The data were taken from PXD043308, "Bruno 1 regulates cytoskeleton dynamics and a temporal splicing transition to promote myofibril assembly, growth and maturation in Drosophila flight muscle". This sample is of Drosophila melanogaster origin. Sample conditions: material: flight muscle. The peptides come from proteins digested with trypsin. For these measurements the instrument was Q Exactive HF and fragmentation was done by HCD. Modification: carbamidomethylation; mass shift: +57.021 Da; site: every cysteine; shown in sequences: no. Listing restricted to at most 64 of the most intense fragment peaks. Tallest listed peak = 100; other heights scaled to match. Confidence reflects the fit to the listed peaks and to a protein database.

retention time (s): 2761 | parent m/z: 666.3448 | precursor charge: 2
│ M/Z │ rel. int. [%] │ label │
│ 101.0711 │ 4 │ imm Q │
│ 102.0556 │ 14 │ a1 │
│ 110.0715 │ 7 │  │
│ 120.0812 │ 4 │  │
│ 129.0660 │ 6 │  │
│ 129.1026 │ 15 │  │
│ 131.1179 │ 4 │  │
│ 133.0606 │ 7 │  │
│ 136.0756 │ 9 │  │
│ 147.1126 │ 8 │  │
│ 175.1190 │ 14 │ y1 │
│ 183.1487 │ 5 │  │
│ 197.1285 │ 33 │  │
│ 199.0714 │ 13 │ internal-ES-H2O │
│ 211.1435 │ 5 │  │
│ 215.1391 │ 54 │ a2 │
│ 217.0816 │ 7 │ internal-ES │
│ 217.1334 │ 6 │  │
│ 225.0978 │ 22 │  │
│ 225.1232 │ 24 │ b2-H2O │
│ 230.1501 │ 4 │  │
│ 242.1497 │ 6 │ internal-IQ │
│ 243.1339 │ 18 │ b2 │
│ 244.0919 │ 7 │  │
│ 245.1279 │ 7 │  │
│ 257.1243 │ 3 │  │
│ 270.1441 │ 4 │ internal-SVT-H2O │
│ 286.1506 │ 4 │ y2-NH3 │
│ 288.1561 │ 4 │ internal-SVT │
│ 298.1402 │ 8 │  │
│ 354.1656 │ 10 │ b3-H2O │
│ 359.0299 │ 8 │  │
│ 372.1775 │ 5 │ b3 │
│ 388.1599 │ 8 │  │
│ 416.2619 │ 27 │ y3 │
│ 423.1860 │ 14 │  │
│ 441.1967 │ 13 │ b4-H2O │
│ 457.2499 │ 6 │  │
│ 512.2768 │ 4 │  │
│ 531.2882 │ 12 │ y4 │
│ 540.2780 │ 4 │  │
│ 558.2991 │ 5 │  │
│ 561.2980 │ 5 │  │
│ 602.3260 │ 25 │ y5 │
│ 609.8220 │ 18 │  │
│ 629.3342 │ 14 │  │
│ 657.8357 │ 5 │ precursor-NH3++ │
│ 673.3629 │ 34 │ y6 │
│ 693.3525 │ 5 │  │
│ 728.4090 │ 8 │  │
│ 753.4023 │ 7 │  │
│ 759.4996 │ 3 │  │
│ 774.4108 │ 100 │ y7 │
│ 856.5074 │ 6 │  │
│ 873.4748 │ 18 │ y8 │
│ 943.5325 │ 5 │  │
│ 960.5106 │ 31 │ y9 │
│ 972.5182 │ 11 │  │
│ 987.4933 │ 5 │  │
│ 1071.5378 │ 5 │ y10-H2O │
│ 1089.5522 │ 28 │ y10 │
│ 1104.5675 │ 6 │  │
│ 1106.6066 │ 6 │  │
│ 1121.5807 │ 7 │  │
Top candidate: EIESVTAADIQR
Probability correct: 0.99
Other contenders: none close
Elemental formula: C55H94N16O22
Theoretical neutral mass: 1330.6729 Da
Precursor error: +1.6 ppm
Bonds covered: 9 of 11
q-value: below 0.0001
Protein: Mitochondrial-processing peptidase subunit alpha (Mppa, Q7K3W2)
Location: 498-509
Protein's organism: Drosophila melanogaster
Residues whose order the peaks leave open: E1-I2, I10-Q11